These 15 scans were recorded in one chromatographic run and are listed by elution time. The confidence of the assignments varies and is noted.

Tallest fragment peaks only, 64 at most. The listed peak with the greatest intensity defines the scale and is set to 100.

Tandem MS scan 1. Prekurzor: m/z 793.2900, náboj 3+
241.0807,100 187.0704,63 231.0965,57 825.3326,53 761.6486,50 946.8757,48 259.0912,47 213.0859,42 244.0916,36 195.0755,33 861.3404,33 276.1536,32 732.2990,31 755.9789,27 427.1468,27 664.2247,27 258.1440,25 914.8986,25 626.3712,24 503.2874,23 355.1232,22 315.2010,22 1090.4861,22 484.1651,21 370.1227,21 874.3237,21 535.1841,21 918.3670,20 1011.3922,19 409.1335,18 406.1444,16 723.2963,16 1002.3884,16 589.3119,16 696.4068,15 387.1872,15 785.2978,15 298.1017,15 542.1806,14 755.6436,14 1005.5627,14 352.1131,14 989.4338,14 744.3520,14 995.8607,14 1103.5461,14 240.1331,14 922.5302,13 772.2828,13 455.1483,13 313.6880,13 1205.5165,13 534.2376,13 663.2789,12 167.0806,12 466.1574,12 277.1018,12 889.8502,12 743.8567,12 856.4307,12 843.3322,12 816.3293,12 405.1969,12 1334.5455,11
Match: EEEGGEGEEEDTKES[+79.9663]EEEEK - confident, 98%
Observed mass: 2376.848 Da | Stretches of unproven order: G4-E6, G7-S15, E19-K20
Annotated peaks: 187.0704 (EG internal), 231.0965 (a2), 241.0807 (b2-H2O), 244.0916 (EGG internal), 258.1440 (y2-H2O), 259.0912 (b2), 276.1536 (y2), 370.1227 (b3-H2O), 387.1872 (y3-H2O), 405.1969 (y3), 427.1468 (b4-H2O), 484.1651 (b5-H2O), 534.2376 (y4), 663.2789 (y5), 732.2990 (y6-H3PO4), 772.2828 (y12-H2O++), 825.3326 (y14-H3PO4++), 861.3404 (y7-H3PO4), 874.3237 (y14++), 889.8502 (y15-H3PO4++), 918.3670 (y16-H3PO4++), 946.8757 (y17-H3PO4++), 989.4338 (y8-H3PO4), 995.8607 (y17++), 1011.3922 (y18-H3PO4++), 1090.4861 (y9-H3PO4), 1205.5165 (y10-H3PO4), 1334.5455 (y11-H3PO4)

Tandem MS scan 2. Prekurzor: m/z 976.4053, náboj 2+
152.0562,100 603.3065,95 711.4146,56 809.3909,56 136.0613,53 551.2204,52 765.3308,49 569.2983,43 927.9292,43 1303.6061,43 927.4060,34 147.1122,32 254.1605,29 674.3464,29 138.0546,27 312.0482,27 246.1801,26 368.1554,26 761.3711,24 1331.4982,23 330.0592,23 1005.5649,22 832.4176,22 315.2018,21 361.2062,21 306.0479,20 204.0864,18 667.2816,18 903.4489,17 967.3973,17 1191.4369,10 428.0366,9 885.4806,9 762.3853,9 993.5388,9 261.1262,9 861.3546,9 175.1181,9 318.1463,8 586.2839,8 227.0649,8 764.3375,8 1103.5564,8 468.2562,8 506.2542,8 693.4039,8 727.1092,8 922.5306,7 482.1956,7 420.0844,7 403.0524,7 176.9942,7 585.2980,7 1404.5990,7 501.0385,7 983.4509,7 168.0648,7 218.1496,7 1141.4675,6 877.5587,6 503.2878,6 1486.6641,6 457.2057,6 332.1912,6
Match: TEHNS[+79.9663]PSSEAASAPSSNAK - confident, 99%
Observed mass: 1950.796 Da | Stretches of unproven order: T1-E2, P6-E9
Annotated peaks: 147.1122 (y1), 218.1496 (y2), 332.1912 (y3), 368.1554 (b3), 482.1956 (b4), 506.2542 (y5), 551.2204 (b5-H3PO4), 585.2980 (y6-H2O), 586.2839 (y6-NH3), 603.3065 (y6), 674.3464 (y7), 761.3711 (y8), 832.4176 (y9), 861.3546 (y17++), 903.4489 (y10), 927.4060 (precursor-H3PO4++), 967.3973 (precursor-H2O++), 1191.4369 (b11), 1303.6061 (y14), 1331.4982 (b13-H2O), 1486.6641 (y16-H3PO4)

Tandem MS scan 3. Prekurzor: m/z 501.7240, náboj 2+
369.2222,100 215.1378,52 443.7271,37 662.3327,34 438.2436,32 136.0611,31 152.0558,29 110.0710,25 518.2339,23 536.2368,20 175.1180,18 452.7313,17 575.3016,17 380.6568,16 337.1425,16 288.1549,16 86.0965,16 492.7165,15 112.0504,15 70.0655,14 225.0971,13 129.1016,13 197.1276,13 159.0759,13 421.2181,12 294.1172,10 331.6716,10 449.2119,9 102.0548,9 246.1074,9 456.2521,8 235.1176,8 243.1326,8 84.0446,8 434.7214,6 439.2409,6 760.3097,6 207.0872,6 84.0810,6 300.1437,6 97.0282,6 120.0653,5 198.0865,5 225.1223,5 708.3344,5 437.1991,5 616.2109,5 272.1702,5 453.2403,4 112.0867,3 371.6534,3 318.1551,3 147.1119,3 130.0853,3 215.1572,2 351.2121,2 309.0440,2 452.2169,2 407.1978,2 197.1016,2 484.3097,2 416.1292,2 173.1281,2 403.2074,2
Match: ELSHS[+79.9663]PPR - confident, 99%
Observed mass: 1001.433 Da | Stretches of unproven order: H4-S5
Annotated peaks: 70.0655 (imm P), 84.0446 (imm E-H2O), 86.0965 (imm L/I), 102.0548 (a1), 110.0710 (imm H), 112.0867 (imm R-NH3), 175.1180 (y1), 197.1016 (SH-CO internal), 207.0872 (SH-H2O internal), 215.1378 (a2), 225.0971 (SH internal), 225.1223 (b2-H2O), 243.1326 (b2), 272.1702 (y2), 288.1549 (y5-H3PO4++), 331.6716 (y6-H3PO4++), 337.1425 (y5++), 351.2121 (y3-H2O), 369.2222 (y3), 371.6534 (y6-H2O++), 380.6568 (y6++), 437.1991 (y7++), 438.2436 (y4-H3PO4), 449.2119 (b4-H2O), 452.7313 (precursor-H3PO4++), 492.7165 (precursor-H2O++), 575.3016 (y5-H3PO4), 616.2109 (b5-H2O), 662.3327 (y6-H3PO4), 760.3097 (y6)

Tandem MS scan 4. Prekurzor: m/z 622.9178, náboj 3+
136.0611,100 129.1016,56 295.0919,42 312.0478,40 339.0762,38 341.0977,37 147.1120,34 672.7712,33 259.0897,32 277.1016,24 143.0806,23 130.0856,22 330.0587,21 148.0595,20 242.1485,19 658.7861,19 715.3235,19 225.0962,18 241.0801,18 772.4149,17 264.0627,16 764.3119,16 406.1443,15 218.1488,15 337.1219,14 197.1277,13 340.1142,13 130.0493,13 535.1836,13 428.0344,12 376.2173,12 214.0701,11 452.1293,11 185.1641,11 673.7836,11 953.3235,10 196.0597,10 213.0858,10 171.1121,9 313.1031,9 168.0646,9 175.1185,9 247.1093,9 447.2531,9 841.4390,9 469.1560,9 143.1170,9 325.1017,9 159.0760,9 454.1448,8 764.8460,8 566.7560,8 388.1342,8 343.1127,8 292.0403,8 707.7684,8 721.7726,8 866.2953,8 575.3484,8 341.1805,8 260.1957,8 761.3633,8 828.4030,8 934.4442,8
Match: AAVLS[+79.9663]DS[+79.9663]EDEDKASAAK - confident, 99%
Observed mass: 1865.732 Da | Stretches of unproven order: L4-E8, D9-D11, S14-A15
Annotated peaks: 129.1016 (y1-H2O), 130.0856 (y1-NH3), 143.0806 (b2), 147.1120 (y1), 218.1488 (y2), 242.1485 (b3), 376.2173 (y4), 447.2531 (y5), 566.7560 (y11-H3PO4++), 575.3484 (y6), 707.7684 (y13-H3PO4++), 764.3119 (y14-H3PO4++), 934.4442 (y9)

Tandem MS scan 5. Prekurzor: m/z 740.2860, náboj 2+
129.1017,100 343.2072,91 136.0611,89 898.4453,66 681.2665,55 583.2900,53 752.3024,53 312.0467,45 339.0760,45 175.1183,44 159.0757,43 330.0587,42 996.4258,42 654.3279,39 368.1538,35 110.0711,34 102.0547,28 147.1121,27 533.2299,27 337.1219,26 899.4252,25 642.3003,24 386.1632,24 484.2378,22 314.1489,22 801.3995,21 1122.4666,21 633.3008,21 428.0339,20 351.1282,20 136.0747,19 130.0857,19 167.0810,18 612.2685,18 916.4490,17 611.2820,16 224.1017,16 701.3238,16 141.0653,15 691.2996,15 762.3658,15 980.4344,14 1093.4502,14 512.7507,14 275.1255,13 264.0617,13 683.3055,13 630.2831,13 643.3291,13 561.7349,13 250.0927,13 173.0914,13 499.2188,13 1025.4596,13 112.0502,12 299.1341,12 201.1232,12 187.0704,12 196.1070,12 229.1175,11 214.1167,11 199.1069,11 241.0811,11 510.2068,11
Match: TGTGS[+79.9663]PFAGNS[+79.9663]PAR - confident, 99%
Observed mass: 1478.557 Da | Stretches of unproven order: T1-G2, T3-S5, P6-F7, G9-N10, P12-A13
Annotated peaks: 141.0653 (b2-H2O), 159.0757 (b2), 175.1183 (y1), 299.1341 (b4-H2O), 343.2072 (y3), 386.1632 (b5-H3PO4), 510.2068 (y4), 533.2299 (y10-H3PO4++), 561.7349 (y11-H3PO4++), 583.2900 (y6-H3PO4), 630.2831 (b7-H3PO4), 654.3279 (y7-H3PO4), 681.2665 (y6), 691.2996 (precursor-H3PO4++), 701.3238 (b8-H3PO4), 752.3024 (y7), 801.3995 (y8-H3PO4), 898.4453 (y9-H3PO4), 996.4258 (y9), 1122.4666 (y11-H3PO4)

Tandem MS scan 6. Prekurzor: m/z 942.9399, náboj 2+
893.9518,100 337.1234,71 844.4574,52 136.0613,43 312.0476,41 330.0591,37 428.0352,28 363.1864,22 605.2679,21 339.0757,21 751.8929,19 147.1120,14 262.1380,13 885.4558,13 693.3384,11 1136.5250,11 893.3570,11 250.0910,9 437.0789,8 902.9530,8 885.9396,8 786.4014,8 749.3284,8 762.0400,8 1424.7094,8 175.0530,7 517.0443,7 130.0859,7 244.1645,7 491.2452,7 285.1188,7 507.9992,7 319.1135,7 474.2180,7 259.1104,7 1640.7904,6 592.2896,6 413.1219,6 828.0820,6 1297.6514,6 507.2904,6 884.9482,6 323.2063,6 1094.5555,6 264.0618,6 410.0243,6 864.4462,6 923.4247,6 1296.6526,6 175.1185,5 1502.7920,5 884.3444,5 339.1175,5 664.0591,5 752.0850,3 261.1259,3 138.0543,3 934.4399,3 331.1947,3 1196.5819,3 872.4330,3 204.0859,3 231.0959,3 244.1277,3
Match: SQS[+79.9663]PLRGGVTETTQTDK - leaning, 80%; or S[+79.9663]QSPLRGGVTETTQTDK - doubtful, 20%
Observed mass: 1883.865 Da
Annotated peaks, assuming the first: 130.0859 (y1-NH3), 147.1120 (y1), 244.1277 (y2-H2O), 262.1380 (y2), 285.1188 (b3-H3PO4), 363.1864 (y3), 474.2180 (y4-NH3), 491.2452 (y4), 592.2896 (y5), 693.3384 (y6), 749.3284 (b6), 751.8929 (y14++), 786.4014 (y15-H3PO4++), 893.9518 (precursor-H3PO4++), 923.4247 (y8), 1094.5555 (b11-H3PO4), 1136.5250 (y11), 1296.6526 (b13-H3PO4), 1297.6514 (b13-H3PO4 isotope), 1424.7094 (b14-H3PO4), 1502.7920 (y14), 1640.7904 (b16-H3PO4)

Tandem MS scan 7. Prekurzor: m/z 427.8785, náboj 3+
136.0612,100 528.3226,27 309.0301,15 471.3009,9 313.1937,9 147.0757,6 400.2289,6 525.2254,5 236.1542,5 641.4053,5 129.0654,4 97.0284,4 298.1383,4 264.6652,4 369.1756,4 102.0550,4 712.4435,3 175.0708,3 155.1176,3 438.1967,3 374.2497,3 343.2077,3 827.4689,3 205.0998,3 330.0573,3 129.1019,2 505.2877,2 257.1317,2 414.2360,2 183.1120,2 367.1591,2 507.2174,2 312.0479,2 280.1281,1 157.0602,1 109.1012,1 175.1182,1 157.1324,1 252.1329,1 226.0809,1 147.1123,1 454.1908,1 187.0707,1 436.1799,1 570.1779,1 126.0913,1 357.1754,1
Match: SSS[+79.9663]LDALGPARK - fairly confident, 90%
Observed mass: 1280.614 Da | Stretches of unproven order: S3-L4, A10-R11
Annotated peaks: 129.1019 (y1-H2O), 147.0757 (a2), 147.1123 (y1), 157.0602 (b2-H2O), 175.0708 (b2), 236.1542 (y4++), 264.6652 (y5++), 357.1754 (b4-H3PO4), 374.2497 (y3), 414.2360 (y8++), 471.3009 (y4), 505.2877 (y10-H3PO4++), 528.3226 (y5), 570.1779 (b5), 641.4053 (y6), 712.4435 (y7), 827.4689 (y8)

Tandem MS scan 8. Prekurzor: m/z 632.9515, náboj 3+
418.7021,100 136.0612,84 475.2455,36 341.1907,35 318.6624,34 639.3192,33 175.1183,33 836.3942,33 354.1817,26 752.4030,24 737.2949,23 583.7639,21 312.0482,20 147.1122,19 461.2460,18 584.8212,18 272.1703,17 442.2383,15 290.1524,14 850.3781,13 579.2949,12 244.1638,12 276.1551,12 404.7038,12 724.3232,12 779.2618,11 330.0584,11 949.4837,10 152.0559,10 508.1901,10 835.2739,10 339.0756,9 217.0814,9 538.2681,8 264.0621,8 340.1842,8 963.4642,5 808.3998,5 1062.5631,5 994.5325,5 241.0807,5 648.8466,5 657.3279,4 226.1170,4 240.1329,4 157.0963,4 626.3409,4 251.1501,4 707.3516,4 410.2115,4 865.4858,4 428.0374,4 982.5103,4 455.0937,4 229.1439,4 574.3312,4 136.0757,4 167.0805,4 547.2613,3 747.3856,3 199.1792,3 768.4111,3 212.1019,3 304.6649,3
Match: ARVDHGAEIITQS[+79.9663]PS[+79.9663]R - confident, 98%
Observed mass: 1895.833 Da | Stretches of unproven order: A1-D4, T11-S15
Annotated peaks: 175.1183 (y1), 290.1524 (b5++), 318.6624 (b6++), 341.1907 (y3-H3PO4), 354.1817 (b7++), 418.7021 (b8++), 442.2383 (b4), 475.2455 (b9++), 508.1901 (y4-H3PO4), 579.2949 (b5), 707.3516 (b7), 737.2949 (y6-H3PO4), 808.3998 (a8), 835.2739 (y6), 836.3942 (b8), 850.3781 (y7-H3PO4), 949.4837 (b9), 963.4642 (y8-H3PO4), 1062.5631 (b10)

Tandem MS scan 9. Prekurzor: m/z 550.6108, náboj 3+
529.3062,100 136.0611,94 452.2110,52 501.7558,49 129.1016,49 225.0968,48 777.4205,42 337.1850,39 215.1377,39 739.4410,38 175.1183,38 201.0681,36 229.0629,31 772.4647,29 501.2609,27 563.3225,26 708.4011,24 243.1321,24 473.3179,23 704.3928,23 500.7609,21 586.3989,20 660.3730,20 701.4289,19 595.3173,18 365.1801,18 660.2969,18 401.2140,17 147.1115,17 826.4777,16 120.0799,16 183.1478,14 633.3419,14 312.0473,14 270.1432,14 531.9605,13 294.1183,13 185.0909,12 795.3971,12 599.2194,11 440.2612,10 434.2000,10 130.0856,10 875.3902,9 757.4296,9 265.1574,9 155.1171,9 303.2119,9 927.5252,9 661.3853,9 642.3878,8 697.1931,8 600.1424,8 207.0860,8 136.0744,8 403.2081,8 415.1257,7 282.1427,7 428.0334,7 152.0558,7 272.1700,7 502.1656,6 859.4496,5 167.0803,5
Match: LETT[+79.9663]PTTSPLPERK - leaning, 70%; or LET[+79.9663]TPTTSPLPERK - doubtful, 30%
Observed mass: 1648.811 Da
Annotated peaks, assuming the first: 129.1016 (y1-H2O), 130.0856 (y1-NH3), 147.1115 (y1), 215.1377 (a2), 243.1321 (b2), 265.1574 (y4++), 303.2119 (y2), 529.3062 (y4), 563.3225 (y10++), 642.3878 (y5), 739.4410 (y6), 826.4777 (y7), 927.5252 (y8)

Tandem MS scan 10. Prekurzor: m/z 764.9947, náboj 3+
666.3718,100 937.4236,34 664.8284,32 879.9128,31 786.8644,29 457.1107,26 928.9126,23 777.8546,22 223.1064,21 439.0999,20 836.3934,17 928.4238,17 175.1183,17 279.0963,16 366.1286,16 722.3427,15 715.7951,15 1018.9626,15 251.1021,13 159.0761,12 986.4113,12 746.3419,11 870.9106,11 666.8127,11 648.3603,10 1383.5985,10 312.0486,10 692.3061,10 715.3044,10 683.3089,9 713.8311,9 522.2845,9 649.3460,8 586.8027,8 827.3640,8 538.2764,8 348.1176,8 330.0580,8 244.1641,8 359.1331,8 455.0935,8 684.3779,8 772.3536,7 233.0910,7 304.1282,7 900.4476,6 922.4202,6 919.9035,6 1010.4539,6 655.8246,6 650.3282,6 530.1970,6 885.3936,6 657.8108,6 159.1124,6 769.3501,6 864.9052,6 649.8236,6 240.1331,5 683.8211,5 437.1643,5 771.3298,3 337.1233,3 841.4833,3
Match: ASYDSVEDS[+79.9663]SESENSPVVRR - tentative, 50%; or ASYDSVEDSS[+79.9663]ESENSPVVRR - tentative, 45%
Observed mass: 2291.962 Da
Annotated peaks, assuming the first: 159.0761 (b2), 175.1183 (y1), 304.1282 (b3-H2O), 348.1176 (SYD-H2O internal), 366.1286 (SYD internal), 437.1643 (b4), 522.2845 (y9++), 586.8027 (y10++), 664.8284 (y12-H3PO4++), 713.8311 (y12++), 722.3427 (y13-H3PO4++), 771.3298 (y13++), 786.8644 (y14-H3PO4++), 836.3934 (y15-H3PO4++), 879.9128 (y16-H3PO4++), 885.3936 (y15++), 919.9035 (y16-H2O++), 928.9126 (y16++), 937.4236 (y17-H3PO4++), 986.4113 (y17++), 1018.9626 (y18-H3PO4++)

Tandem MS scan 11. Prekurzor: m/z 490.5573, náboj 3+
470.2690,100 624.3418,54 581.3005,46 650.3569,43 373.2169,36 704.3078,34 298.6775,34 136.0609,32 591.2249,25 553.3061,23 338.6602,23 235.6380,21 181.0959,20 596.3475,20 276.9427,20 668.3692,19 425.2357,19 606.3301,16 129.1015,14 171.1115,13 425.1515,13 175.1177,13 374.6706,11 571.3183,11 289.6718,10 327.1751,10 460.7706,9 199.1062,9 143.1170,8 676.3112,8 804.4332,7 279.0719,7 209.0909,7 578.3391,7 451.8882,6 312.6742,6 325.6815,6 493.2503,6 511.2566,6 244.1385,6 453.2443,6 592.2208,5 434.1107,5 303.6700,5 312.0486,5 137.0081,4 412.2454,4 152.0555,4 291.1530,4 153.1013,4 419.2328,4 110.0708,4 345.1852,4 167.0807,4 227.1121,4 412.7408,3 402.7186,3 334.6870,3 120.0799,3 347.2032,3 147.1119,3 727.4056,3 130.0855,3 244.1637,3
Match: SRT[+79.9663]PSLPT[+79.9663]PPTR - fairly confident, 90%; or SRTPS[+79.9663]LPT[+79.9663]PPTR - doubtful, 5%
Observed mass: 1468.650 Da | Stretches of unproven order: S1-R2, P4-L6, P7-T8, P10-T11
Annotated peaks, assuming the first: 171.1115 (PT-CO internal), 175.1177 (y1), 181.0959 (PT-H2O internal), 199.1062 (PT internal), 227.1121 (b2-NH3), 235.6380 (y4++), 244.1385 (b2), 279.0719 (T[+79.9663]P internal), 312.6742 (b6-H3PO4++), 325.6815 (y6-H3PO4++), 327.1751 (b3-H3PO4), 373.2169 (y3), 374.6706 (y6++), 425.1515 (b3), 453.2443 (y4-NH3), 470.2690 (y4), 511.2566 (b5-H3PO4), 553.3061 (y5-H3PO4), 591.2249 (b5-H2O), 624.3418 (b6-H3PO4), 650.3569 (y6-H3PO4), 704.3078 (b6-H2O)

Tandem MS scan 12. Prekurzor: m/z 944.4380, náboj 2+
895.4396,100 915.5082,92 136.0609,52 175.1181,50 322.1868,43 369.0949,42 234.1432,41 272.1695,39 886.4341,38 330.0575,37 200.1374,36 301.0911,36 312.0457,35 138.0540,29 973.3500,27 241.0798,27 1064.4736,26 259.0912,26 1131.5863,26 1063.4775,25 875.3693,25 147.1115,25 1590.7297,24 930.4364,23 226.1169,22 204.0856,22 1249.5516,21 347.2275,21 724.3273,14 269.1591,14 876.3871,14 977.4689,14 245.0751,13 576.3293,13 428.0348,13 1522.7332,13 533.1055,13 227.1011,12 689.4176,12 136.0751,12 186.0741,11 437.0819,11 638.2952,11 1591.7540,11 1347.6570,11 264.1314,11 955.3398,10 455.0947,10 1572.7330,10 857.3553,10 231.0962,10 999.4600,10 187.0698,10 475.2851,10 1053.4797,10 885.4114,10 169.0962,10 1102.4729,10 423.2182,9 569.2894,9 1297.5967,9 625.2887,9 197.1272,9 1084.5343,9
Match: KAS[+79.9663]SSSESEPELTQLSK - tentative, 50%; or KASSS[+79.9663]SESEPELTQLSK - doubtful, 25%; or KASS[+79.9663]SSESEPELTQLSK - doubtful, 20%
Observed mass: 1886.861 Da
Annotated peaks, assuming the first: 147.1115 (y1), 200.1374 (b2), 234.1432 (y2), 269.1591 (b3-H3PO4), 347.2275 (y3), 475.2851 (y4), 569.2894 (PELTQ internal), 576.3293 (y5), 689.4176 (y6), 875.3693 (b9-H3PO4), 895.4396 (precursor-H3PO4++), 915.5082 (y8), 955.3398 (b9-H2O), 973.3500 (b9), 1131.5863 (y10), 1347.6570 (y12), 1590.7297 (y15-H3PO4)

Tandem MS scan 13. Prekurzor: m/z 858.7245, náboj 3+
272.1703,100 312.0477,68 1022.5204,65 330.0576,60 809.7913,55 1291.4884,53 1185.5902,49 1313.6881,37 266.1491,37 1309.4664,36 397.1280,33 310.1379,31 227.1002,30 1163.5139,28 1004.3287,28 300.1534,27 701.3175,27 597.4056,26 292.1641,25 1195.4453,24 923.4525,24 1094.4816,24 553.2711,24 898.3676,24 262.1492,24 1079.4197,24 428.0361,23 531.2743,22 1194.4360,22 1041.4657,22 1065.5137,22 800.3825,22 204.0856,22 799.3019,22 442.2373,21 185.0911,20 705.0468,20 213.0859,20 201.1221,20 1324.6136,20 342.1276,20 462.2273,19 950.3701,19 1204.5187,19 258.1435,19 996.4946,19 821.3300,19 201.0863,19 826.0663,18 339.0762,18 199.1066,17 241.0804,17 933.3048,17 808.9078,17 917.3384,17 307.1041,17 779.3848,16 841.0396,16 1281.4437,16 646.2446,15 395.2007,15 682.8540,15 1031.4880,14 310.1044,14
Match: AKTDHGAEIVYKS[+79.9663]PVVSGDTS[+79.9663]PR - fairly confident, 85%
Observed mass: 2573.152 Da | Stretches of unproven order: A1-H5, G6-I9, P14-V15, S17-S21, P22-R23
Annotated peaks: 272.1703 (y2), 442.2373 (y4-H3PO4), 462.2273 (b9++), 553.2711 (b5), 701.3175 (y7-H3PO4), 799.3019 (y7), 800.3825 (y8-H3PO4), 826.0663 (precursor-H3PO4+++), 898.3676 (y8), 923.4525 (b9), 996.4946 (y10-H3PO4), 1022.5204 (b10), 1094.4816 (y10), 1163.5139 (y11-H3PO4), 1185.5902 (b11), 1313.6881 (b12)

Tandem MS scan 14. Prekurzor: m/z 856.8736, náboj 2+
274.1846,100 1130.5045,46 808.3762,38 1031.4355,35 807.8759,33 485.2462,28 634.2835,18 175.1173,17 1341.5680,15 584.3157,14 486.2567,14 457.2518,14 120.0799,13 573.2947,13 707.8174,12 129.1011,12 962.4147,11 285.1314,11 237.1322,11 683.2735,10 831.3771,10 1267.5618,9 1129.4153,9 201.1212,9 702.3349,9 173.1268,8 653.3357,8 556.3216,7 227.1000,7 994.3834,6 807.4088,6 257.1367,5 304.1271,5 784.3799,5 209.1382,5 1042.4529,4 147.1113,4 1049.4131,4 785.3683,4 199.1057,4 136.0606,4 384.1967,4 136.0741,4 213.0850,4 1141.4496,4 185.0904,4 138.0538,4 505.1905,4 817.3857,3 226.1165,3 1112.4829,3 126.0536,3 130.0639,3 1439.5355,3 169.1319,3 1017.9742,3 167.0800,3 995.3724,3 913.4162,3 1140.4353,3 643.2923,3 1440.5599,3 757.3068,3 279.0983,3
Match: SLFHVS[+79.9663]MEESPDVR - confident, 99%
Observed mass: 1711.733 Da | Stretches of unproven order: S1-L2, S10-D12
Annotated peaks: 120.0799 (imm F), 167.0800 (SP-H2O internal), 173.1268 (a2), 175.1173 (y1), 185.0904 (SP internal), 201.1212 (b2), 209.1382 (HV-CO internal), 213.0850 (PD internal), 237.1322 (HV internal), 257.1367 (FH-CO internal), 274.1846 (y2), 285.1314 (FH internal), 384.1967 (FHV internal), 457.2518 (a4), 485.2462 (b4), 556.3216 (a5), 573.2947 (y5), 584.3157 (b5), 634.2835 (y11-H3PO4++), 653.3357 (b6-H3PO4), 683.2735 (y11++), 702.3349 (y6), 707.8174 (y12-H3PO4++), 784.3799 (b7-H3PO4), 807.8759 (precursor-H3PO4++), 808.3762 (precursor-H3PO4++ isotope), 831.3771 (y7), 913.4162 (b8-H3PO4), 962.4147 (y8), 1031.4355 (y9-H3PO4), 1042.4529 (b9-H3PO4), 1129.4153 (y9), 1130.5045 (y10-H3PO4), 1140.4353 (b9), 1267.5618 (y11-H3PO4), 1341.5680 (b12-H3PO4), 1439.5355 (b12)

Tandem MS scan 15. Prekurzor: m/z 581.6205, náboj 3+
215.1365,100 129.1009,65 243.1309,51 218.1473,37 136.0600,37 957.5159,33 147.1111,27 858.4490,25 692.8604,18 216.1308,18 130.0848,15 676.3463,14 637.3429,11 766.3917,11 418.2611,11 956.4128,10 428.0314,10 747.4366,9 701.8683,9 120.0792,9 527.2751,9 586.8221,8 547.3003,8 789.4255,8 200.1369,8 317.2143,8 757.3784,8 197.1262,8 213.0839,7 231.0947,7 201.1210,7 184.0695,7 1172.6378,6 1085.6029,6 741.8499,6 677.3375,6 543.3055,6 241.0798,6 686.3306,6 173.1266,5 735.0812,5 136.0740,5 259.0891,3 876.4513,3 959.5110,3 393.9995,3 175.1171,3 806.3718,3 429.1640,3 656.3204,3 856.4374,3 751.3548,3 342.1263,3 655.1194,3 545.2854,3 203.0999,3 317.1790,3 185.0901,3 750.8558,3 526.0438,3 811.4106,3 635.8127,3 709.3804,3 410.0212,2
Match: LEETSKVS[+79.9663]IEETVAK - confident, 99%
Observed mass: 1741.840 Da | Stretches of unproven order: L1-E2, S5-S8
Annotated peaks: 129.1009 (y1-H2O), 130.0848 (y1-NH3), 147.1111 (y1), 200.1369 (y2-H2O), 201.1210 (y2-NH3), 203.0999 (ET-CO internal), 213.0839 (ET-H2O internal), 215.1365 (a2), 216.1308 (SK internal), 218.1473 (y2), 231.0947 (ET internal), 241.0798 (EE-H2O internal), 243.1309 (b2), 259.0891 (EE internal), 317.1790 (TSK internal), 317.2143 (y3), 418.2611 (y4), 543.3055 (y10-H3PO4++), 547.3003 (y5), 586.8221 (y11-H3PO4++), 635.8127 (y11++), 637.3429 (y12-H3PO4++), 676.3463 (y6), 686.3306 (y12++), 701.8683 (y13-H3PO4++), 741.8499 (y13-H2O++), 750.8558 (y13++), 751.3548 (y13++ isotope), 766.3917 (y14-H3PO4++), 789.4255 (y7), 806.3718 (y14-H2O++), 856.4374 (b8-H3PO4), 858.4490 (y8-H3PO4), 957.5159 (y9-H3PO4), 1085.6029 (y10-H3PO4), 1172.6378 (y11-H3PO4)

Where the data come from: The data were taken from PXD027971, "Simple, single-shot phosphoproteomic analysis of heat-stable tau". The study covers Macaca mulatta and Rattus norvegicus. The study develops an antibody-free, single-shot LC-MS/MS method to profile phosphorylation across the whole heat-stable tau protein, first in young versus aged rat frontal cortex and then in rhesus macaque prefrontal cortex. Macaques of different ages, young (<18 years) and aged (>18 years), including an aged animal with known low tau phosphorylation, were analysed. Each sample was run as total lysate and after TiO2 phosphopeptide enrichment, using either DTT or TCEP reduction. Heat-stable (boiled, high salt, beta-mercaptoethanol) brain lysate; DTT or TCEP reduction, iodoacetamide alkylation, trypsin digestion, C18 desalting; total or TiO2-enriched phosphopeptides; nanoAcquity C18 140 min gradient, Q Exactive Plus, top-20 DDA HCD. Protein digestion was performed with trypsin.